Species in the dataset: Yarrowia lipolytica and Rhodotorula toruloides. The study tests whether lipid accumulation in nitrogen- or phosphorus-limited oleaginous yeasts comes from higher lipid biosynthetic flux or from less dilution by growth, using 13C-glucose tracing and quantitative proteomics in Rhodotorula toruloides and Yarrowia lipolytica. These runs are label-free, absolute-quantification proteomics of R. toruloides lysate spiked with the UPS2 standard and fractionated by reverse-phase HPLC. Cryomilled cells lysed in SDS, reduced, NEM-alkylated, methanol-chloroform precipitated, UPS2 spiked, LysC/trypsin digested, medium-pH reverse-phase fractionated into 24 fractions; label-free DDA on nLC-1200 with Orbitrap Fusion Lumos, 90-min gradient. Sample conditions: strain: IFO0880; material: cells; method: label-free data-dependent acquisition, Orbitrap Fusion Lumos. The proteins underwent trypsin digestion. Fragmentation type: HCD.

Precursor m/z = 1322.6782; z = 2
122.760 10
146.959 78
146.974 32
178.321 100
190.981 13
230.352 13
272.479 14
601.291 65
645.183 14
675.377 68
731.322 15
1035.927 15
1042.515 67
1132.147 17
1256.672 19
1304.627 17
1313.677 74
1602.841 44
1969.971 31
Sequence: RSELDLAAADQSAVLSQVDSATLQR, probability 0.60
Measured neutral mass: 2643.342 Da
Labelled peaks: 1313.677 (precursor-H2O^2), 675.377 (y6), 1042.515 (b10), 601.291 (b5), 1602.841 (y15), 1969.971 (b19)